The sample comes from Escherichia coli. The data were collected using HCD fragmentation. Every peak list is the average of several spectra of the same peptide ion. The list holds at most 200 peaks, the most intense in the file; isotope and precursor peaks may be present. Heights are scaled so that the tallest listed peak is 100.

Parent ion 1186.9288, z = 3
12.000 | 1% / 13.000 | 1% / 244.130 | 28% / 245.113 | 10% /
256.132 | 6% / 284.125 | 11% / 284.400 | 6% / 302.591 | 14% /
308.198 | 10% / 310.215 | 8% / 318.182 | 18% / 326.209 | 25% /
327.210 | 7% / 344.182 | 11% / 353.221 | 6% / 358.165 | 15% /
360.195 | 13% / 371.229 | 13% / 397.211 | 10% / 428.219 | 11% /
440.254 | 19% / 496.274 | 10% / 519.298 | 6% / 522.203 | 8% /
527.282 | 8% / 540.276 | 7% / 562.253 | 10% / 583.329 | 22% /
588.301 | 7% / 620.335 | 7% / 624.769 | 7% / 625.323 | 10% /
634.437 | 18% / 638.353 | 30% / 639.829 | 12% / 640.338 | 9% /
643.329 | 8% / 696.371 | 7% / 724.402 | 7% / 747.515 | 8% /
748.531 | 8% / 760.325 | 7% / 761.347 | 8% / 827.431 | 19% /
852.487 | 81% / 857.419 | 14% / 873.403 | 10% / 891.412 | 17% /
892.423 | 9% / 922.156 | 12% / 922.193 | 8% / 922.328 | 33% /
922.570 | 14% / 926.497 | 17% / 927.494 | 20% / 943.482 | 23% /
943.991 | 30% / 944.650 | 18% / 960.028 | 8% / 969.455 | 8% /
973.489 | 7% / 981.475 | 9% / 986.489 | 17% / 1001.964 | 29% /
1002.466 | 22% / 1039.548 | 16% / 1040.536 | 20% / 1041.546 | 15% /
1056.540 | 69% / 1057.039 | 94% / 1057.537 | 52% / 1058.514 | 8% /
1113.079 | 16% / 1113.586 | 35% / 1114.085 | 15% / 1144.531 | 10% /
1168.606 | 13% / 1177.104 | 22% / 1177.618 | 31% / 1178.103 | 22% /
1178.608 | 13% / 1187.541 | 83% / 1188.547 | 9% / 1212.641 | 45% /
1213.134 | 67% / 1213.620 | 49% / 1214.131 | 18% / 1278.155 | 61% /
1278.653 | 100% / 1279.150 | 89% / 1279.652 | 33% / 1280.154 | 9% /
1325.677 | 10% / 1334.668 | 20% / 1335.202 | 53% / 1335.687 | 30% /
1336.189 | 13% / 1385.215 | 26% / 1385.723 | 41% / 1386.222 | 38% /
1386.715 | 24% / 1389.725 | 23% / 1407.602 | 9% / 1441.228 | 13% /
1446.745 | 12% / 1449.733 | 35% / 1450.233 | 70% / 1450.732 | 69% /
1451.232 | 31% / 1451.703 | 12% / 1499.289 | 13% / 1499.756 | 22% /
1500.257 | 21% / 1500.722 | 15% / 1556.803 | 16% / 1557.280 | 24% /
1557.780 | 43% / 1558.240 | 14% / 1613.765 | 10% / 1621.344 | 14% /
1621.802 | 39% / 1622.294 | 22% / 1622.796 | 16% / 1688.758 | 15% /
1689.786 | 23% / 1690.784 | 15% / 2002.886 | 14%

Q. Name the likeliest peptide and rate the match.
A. GFIEDVETIMAQIPEGHQTALFSATMPEAIRR - 99%

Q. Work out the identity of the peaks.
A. 1278.653 (y23^2 M+1), 1057.039 (y19^2 M+1), 1279.150 (y23^2 M+2), 1450.233 (y26^2 M+1), 1450.732 (y26^2 M+2), 1056.540 (y19^2), 1213.134 (y22^2 M+1), 1278.155 (y23^2), 1335.202 (b25-H2O^2), 1057.537 (y19^2 M+2), 1213.620 (y22^2 M+2), 1212.641 (y22^2), 1557.780 (y28^2 M+2), 1385.723 (y25^2 M+1), 1386.222 (y25^2 M+2), 1113.586 (y10-H2O), 1449.733 (y26^2), 1279.652 (y23^2 M+3), 1451.232 (y26^2 M+3), 1177.618 (y21^2 M+1), 1335.687 (b25-NH3^2), 943.991 (y17^2 M+1), 1385.215 (y25^2), 1386.715 (y25^2 M+3), 1557.280 (y28^2 M+1), 943.482 (y17^2), 1178.103 (y21^2 M+2), 1177.104 (y21^2), 1334.668 (b12), 318.182 (b3), 1214.131 (y22^2 M+3), 986.489 (b9-H2O), 891.412 (b8), 1113.079 (y20^2), 1556.803 (y28^2), 358.165 (int IED), 1621.344 (y29^2), 1558.240 (b29^2), 1499.289 (y27^2), 1168.606 (y21-NH3^2), 1336.189 (b25-NH3^2 M+1), 371.229 (y6^2), 1178.608 (y21^2 M+3), 1441.228 (y26-NH3^2), 639.829 (y11^2), 428.219 (y7-NH3^2), 284.125 (int PEG), 344.182 (int ETI), 562.253 (b5), 873.403 (b8-H2O), 397.211 (int IPEG), 1325.677 (y24-H2O^2), 640.338 (y11^2 M+1), 892.423 (b8 M+1), 643.329 (b6-H2O), 696.371 (y12^2), 724.402 (y6-NH3), 973.489 (y8)

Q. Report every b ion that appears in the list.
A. b3, b5, b8, b12 and b29.

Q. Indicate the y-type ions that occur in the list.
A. y6, y8, y11, y12, y17, y19, y20, y21, y22, y23, y25, y26, y27, y28 and y29.

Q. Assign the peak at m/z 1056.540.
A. m/z 1056.540, ion y19^2, the last 19 residues (PEGHQTALFSATMPEAIRR), charge 2+.

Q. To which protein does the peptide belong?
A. ATP-dependent RNA helicase DeaD (deaD, P0A9P6), residues 165 to 196.